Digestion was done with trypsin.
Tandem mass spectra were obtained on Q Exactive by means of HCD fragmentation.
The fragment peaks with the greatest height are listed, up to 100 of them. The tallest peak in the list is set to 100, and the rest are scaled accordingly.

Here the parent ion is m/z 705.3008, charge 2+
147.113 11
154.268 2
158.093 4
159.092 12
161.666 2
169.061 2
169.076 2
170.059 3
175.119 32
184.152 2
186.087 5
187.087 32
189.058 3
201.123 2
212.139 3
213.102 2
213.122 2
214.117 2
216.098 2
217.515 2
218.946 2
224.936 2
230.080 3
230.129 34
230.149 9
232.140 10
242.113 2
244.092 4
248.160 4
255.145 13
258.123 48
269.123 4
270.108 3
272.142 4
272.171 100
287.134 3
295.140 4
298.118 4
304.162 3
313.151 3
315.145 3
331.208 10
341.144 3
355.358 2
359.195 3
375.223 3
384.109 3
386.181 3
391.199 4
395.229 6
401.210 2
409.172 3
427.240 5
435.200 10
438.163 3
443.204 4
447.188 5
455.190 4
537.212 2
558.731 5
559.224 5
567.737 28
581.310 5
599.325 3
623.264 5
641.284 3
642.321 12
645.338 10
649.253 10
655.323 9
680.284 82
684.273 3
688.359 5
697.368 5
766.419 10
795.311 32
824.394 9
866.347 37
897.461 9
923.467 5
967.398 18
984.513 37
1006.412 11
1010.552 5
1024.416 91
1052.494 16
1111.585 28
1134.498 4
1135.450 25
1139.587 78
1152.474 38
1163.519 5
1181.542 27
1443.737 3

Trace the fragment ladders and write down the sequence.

The precursor's neutral mass is 1408.587 Da, given m/z 705.3008 and charge 2+.

y series, C-terminal end first, starting from the mass of water plus a proton (19.018):
y1 175.119: +156.101 = R
y2 304.162: +129.043 = E
y3 435.200: +131.038 = M
y5 623.264: +188.064 = a gap consistent with G + M, or S + T
y6 680.284: +57.020 = G
y7 795.311: +115.027 = D
y8 866.347: +71.036 = A
y9 967.398: +101.051 = T
y10 1024.416: +57.018 = G
y11 1152.474: +128.058 = Q
Step from the last y ion to MH+: 257.12 = a gap consistent with A + W, or E + K, or E + Q

b series from the N-terminal end, starting value H+ (1.007):
b2 258.123: +257.116 = a gap consistent with A + W, or E + Q
b3 386.181: +128.058 = Q
b4 443.204: +57.023 = G

So far the sequence reads [257.116]QGTADG[188.064]MER, with masses in place of the unread parts.

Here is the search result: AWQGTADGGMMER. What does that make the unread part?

257.116 Da is AW, whose residues add up to 257.116.
188.064 Da is GM, whose residues add up to 188.062.
Its calculated mass is 1408.586 Da, and the precursor gives 1408.587.

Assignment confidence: 99%
What each peak is: 158.09: y1-NH3 | 159.09: W immonium | 175.12: y1 | 186.09: internal-QG | 230.13: a2 | 244.09: internal-ADG | 258.12: b2 | 287.13: y2-NH3 | 304.16: y2 | 315.15: internal-WQ | 386.18: b3 | 435.20: y3 | 443.20: b4 | 567.74: y11-H2O^2 | 623.26: y5 | 680.28: y6 | 795.31: y7 | 866.35: y8 | 967.40: y9 | 1006.41: y10-H2O | 1024.42: y10 | 1135.45: y11-NH3 | 1152.47: y11
Likely co-fragmented peptide: VNGRPLEMIEPR, charge 2, m/z 705.88; its peaks: 214.12: b2 | 272.17: y2 | 427.24: b4 | 645.34: y5 | 766.42: b7 | 897.46: b8 | 984.51: y8 | 1139.59: b10